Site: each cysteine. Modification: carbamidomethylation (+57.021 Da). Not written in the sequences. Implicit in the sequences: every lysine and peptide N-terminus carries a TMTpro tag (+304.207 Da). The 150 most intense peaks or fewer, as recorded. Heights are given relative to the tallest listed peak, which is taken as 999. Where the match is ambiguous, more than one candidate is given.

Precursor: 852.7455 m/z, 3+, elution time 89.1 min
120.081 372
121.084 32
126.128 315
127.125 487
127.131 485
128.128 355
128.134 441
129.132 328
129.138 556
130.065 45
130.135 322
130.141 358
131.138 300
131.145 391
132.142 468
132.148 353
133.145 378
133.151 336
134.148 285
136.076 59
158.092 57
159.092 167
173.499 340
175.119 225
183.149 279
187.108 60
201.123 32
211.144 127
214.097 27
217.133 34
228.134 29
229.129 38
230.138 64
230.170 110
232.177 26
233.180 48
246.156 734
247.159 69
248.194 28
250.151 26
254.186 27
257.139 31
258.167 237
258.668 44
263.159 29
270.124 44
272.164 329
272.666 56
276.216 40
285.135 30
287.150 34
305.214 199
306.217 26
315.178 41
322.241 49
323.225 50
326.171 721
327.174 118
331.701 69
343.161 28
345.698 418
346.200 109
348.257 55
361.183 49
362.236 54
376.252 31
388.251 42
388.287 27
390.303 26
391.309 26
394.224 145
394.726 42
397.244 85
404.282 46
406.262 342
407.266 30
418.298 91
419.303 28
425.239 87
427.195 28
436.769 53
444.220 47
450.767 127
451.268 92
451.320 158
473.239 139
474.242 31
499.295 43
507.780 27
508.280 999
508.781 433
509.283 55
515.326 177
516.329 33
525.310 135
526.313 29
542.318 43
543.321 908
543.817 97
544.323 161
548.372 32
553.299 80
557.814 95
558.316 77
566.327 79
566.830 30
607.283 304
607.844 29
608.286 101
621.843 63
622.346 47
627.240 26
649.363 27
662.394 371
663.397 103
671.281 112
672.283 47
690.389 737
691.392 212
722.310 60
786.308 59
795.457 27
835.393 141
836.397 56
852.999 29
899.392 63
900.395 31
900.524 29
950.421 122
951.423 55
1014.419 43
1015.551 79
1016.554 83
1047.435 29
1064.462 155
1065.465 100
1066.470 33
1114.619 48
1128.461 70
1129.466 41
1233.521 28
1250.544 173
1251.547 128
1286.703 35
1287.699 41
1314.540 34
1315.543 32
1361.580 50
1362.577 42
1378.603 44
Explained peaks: b6^2+ (508.280), b2 (543.321), b3 (690.389), y2 (246.156), int. PLD (326.171), tag reporter (129.138), tag reporter (127.125), tag reporter (127.131), tag reporter (132.142), tag reporter (128.134), b6^2+ M+1 (508.781), b3^2+ (345.698), tag reporter (131.145), tag reporter (133.145), imm F (120.081), a3 (662.394), tag reporter (130.141), tag reporter (128.128), tag reporter (132.148), b1 (406.262), tag reporter (133.151), b2^2+ (272.164), tag reporter (129.132), tag reporter (130.135), tag reporter (126.128), y5-64 (607.283), tag reporter (131.138), tag reporter (134.148), int. PL-28 (183.149), y1 (175.119), b3 M+1 (691.392), cleaved tag (305.214), a2 (515.326), y10-64 (1250.544), imm W (159.092), b2 M+1 (544.323), y9-64 (1064.462), b4^2+ (394.224), y7-64 (835.393), int. FPLD (473.239), b2-18 (525.310), y10-64 M+1 (1251.547), b5^2+ (450.767), int. PL (211.144), y8-64 (950.421), int. PLD M+1 (327.174), y5 (671.281), b3^2+ M+1 (346.200), a3 M+1 (663.397), y5-64 M+1 (608.286), y9-64 M+1 (1065.465), b7^2+ (557.814), b5^2+ M+1 (451.268), int. PLDV (425.239), b6 M+1 (1016.554), int. PLDVQ (553.299), b6 (1015.551), b7^2+ M+1 (558.316), y9 (1128.461), y2 M+1 (247.159), y7 (899.392), b8^2+ (621.843), y6-64 (722.310), y6 (786.308), imm Y (136.076), y1-17 (158.092), y7-64 M+1 (836.397), b2^2+ M+1 (272.666), y8-64 M+1 (951.423), b6^2+ M+2 (509.283), y3 (361.183), b7 (1114.619), y4-64 (444.220), b8^2+ M+1 (622.346), y5 M+1 (672.283), y11-64 (1378.603), y8 (1014.419), b4^2+ M+1 (394.726), y9 M+1 (1129.466), y2-17 (229.129), y10 (1314.540), a2 M+1 (516.329), y9-64 M+2 (1066.470), imm F M+1 (121.084), y10 M+1 (1315.543), int. FPLD M+1 (474.242), y7 M+1 (900.395), int. HF-28 (257.139), b1 M+1 (407.266), int. HF (285.135), b5 (900.524), int. VQ (228.134), b2-18 M+1 (526.313), b2-18^2+ (263.159), int. DVQ (343.161), cleaved tag M+1 (306.217)
Suggested sequence: THFPLDVQWNDLDYM[+15.9949]DAR
ID confidence: confident
Chemical formula: C108[13C]7H167N27[15N]2O35S
Calculated mass: 2555.2076 Da
Precursor error: +2.8 ppm
Intensity explained: 86%
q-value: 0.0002
Order taken from the database: Y14-M15

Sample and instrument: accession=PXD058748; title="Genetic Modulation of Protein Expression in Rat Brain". The sample was prepared from Rattus norvegicus. The sample: material: whole brain. The enzyme used for digestion was trypsin. Note that the data were acquired on Orbitrap Fusion with HCD fragmentation.